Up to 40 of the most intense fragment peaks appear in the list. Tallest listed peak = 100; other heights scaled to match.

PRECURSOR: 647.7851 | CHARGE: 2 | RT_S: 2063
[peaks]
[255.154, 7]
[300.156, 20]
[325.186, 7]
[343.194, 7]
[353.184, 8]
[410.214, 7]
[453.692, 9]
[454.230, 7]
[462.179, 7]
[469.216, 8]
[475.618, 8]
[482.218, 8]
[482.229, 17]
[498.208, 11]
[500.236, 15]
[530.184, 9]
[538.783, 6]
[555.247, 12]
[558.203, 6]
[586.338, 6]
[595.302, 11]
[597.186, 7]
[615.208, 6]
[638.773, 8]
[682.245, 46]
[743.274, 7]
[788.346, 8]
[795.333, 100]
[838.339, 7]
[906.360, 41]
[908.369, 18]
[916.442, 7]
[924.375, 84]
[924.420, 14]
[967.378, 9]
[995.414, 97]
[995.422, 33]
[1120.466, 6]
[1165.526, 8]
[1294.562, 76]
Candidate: EGLAELY[+79.9663]EYK
Confidence: 98%
PTMs: phosphorylation on Y7
Calculated mass: 1293.5530 Da
Mass error: +2.0 ppm
Bonds covered: 5 of 9
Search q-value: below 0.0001
Neutral mass: 1293.556 Da
Peak labels: 300.16: b3, 353.18: b4-H2O, 482.23: b5-H2O, 498.21: y7^2, 500.24: b5, 615.21: int ELY[+79.9663]E, 638.77: precursor-H2O^2, 682.25: y4, 795.33: y5, 838.34: b7-H2O, 906.36: y6-H2O, 924.38: y6, 967.38: b8-H2O, 995.41: y7, 1165.53: y9, 1294.56: precursor

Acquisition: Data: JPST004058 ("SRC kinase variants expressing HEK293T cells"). The sample comes from Homo sapiens. The digesting enzyme was trypsin.